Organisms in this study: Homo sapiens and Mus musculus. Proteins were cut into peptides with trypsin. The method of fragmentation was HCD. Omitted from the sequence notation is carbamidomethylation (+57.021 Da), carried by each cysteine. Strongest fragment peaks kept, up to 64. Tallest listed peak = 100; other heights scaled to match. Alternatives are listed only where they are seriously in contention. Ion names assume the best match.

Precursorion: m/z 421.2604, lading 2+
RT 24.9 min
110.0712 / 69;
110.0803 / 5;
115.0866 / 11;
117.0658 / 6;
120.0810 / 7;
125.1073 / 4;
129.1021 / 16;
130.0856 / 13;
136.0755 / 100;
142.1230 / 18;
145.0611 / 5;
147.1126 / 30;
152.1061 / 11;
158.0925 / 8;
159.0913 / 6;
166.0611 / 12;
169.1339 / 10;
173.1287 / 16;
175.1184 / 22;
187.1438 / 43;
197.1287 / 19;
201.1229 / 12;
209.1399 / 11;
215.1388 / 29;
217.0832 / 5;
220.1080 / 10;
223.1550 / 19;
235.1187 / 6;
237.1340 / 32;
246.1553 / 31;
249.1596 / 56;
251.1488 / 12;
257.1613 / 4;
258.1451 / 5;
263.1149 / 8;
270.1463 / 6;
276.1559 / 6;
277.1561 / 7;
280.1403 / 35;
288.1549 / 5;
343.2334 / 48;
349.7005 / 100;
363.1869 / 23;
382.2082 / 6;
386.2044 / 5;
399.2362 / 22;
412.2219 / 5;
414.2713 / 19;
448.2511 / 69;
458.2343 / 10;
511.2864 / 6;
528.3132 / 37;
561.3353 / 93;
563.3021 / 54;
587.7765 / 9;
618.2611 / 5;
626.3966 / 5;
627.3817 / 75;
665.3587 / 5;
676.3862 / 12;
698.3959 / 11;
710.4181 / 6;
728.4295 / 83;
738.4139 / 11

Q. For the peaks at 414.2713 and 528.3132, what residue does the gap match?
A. The residue matching the gap of 114.0419 is asparagine (N), residue mass 114.0429.

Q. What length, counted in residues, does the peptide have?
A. The peptide is 8 residues long.

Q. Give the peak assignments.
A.
  147.1126 y1 +K
  343.2334 y3 +PV
  414.2713 y4 +A
  528.3132 y5 +N
  627.3817 y6 +V
  728.4295 y7 +T
  215.1388 b2 +LT
  129.1021 y1-H2O
  130.0856 y1-NH3
  511.2864 y5-NH3
  710.4181 y7-H2O
  197.1287 b2-H2O
  187.1438 a2
  382.2082 VNAP internal
  386.2044 TVNA internal

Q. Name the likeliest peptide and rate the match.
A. LTVNAPVK
Chance of being right: 99%
Close rivals: none found

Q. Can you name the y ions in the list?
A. y1, y3, y4, y5, y6 and y7.